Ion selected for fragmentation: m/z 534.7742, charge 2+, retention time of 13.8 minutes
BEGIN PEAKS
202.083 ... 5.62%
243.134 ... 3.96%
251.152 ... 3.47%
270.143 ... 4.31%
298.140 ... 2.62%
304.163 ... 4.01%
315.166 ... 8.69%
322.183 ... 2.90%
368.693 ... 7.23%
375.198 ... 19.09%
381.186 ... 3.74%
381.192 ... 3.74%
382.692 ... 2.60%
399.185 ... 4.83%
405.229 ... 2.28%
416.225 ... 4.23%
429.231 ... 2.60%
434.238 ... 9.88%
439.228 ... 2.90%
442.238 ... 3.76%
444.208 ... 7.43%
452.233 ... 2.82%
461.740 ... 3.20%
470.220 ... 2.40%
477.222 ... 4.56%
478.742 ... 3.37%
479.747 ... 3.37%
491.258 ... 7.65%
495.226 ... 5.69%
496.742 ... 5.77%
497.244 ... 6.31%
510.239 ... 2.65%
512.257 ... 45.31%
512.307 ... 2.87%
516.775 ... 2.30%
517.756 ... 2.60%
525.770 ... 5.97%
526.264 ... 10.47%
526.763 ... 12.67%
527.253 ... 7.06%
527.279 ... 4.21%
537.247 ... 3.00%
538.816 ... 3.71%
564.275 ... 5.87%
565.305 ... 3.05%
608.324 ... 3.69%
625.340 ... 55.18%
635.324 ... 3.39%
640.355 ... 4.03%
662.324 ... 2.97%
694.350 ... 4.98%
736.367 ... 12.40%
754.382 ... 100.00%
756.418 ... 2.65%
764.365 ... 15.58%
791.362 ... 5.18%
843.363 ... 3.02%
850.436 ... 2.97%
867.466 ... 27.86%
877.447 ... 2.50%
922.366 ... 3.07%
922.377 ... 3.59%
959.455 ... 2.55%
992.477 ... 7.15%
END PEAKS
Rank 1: SNIELHAER
Confidence: almost certain
Modifications: none | Chemical formula: C44H73N15O16 | Monoisotopic mass: 1067.5360 Da | Precursor error: -2.0 ppm | Intensity explained: 69% | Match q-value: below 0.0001 | Measured neutral mass: 1067.534 Da | Order not shown by the fragments: E8-R9
Fragment assignments: 304.163 [y2], 375.198 [y3], 512.257 [y4], 625.340 [y5], 754.382 [y6], 867.466 [y7], 434.238 [y7++], 491.258 [y8++], 202.083 [b2], 315.166 [b3], 444.208 [b4], 694.350 [b6], 495.226 [y4-NH3], 736.367 [y6-H2O], 368.693 [y6-H2O++], 850.436 [y7-NH3], 298.140 [b3-NH3], 525.770 [precursor-H2O++], 526.264 [precursor-NH3++], 243.134 [int IE], 251.152 [int LH], 526.763 [precursor-NH3++ iso1]

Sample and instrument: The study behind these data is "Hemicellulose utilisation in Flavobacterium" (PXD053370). The sample was obtained from Flavobacterium sp. F52. The sample: strain: DSM2064 (UW101); material: whole cells; medium: minimal A medium with xyloglucan. Protease used: trypsin. Measured on Orbitrap Fusion.